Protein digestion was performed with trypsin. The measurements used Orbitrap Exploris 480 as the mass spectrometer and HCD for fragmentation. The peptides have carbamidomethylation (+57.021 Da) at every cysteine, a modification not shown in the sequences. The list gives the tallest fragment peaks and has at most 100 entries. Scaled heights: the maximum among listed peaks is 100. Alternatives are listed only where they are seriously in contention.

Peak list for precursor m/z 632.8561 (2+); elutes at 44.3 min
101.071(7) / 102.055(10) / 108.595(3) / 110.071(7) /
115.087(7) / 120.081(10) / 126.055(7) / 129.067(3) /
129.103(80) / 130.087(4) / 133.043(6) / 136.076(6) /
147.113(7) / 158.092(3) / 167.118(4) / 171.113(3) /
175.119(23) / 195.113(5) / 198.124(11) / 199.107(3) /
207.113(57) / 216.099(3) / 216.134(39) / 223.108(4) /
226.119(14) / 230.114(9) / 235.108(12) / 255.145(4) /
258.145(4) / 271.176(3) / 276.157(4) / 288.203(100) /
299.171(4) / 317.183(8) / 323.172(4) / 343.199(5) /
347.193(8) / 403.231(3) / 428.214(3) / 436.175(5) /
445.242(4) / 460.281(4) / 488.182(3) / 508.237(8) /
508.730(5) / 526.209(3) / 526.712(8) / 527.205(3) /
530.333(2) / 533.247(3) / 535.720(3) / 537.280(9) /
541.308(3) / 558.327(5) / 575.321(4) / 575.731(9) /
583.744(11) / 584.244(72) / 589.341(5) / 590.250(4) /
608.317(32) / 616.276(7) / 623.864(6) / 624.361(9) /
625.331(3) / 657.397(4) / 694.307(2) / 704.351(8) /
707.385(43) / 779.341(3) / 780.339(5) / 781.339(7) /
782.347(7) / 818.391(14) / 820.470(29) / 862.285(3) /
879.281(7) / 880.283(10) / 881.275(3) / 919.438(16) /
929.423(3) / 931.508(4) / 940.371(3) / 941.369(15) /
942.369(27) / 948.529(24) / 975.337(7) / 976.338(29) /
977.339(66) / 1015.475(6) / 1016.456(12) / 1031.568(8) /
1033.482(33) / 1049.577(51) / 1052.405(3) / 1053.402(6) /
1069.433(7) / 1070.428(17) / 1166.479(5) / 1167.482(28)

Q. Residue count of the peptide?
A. It has 11 residues.

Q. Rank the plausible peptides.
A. SKTQLVATFNR (confidence 99%)

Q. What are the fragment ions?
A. y9 (1049.577) | y6 (707.385) | b2 (216.134) | y5 (608.317) | y7 (820.470) | y8 (948.529) | y1 (175.119) | b2-H2O (198.124) | immonium F (120.081) | y4 (537.280) | b3 (317.183) | y9-H2O (1031.568) | immonium Q (101.071) | b5 (558.327) | TQL internal (343.199) | y10 2+ (589.341) | b6 (657.397) | b3-H2O (299.171) | b4 (445.242) | y8-NH3 (931.508) | y1-NH3 (158.092) | b4-NH3 (428.214) | b2-NH3 (199.107) | a5 (530.333)

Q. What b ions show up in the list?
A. b2, b3, b4, b5 and b6.

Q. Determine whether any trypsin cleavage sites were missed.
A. 1 missed, following K2.

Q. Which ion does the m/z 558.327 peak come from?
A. That peak, m/z 558.327, is b5: the first 5 residues (SKTQL), charge 1+.